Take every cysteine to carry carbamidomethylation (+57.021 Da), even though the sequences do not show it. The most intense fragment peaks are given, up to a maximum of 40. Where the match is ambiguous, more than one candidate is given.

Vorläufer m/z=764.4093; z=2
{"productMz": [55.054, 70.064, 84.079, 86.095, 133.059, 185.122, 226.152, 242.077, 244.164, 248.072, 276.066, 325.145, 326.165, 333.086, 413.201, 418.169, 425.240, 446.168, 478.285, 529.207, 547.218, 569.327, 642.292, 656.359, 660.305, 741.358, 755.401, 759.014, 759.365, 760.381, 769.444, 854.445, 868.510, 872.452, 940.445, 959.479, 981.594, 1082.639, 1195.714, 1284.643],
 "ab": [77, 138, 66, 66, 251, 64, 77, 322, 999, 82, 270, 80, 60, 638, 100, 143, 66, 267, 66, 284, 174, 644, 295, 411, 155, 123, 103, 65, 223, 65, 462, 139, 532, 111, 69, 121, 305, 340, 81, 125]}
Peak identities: 244.164: y(2) +PK, 569.327: y(5) +PEV, 656.359: y(6) +S, 769.444: y(7) +L, 868.510: y(8) +V, 981.594: y(9) +I, 1082.639: y(10) +T, 1195.714: y(11) +L, 276.066: b(2) +DC, 333.086: b(3) +G, 446.168: b(4) +L, 547.218: b(5) +T, 660.305: b(6) +I, 759.365: b(7) +V, 872.452: b(8) +L, 959.479: b(9) +S, 1284.643: b(12) +PEV, 226.152: y(2)-H2O, 529.207: b(5)-H2O, 642.292: b(6)-H2O, 741.358: b(7)-H2O, 854.445: b(8)-H2O, 248.072: a(2), 755.401: parent-H2O(2+), 413.201: SPEV internal, 70.064: P immonium, 84.079: K-NH3 immonium, 86.095: L/I immonium
Proposed sequence: DCGLTIVLSPEVPK
Probability correct: 0.99
Modified residues: only the fixed ones; Theoretical neutral mass: 1526.8014 Da; Matched intensity: 85%; Bond coverage: 9 of 13; Measured neutral mass: 1526.804 Da; Stretches of unproven order: D1-C2, P10-V12, P13-K14

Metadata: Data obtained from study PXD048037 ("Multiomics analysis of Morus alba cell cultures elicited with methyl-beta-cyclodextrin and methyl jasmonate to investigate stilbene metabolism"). This sample is of Morus alba origin. The sample: material: suspension culture cells; extract: total protein, phenol extraction, tryptic digest. enzyme=trypsin. Instrument: 6550 iFunnel Q-TOF LC/MS, CID.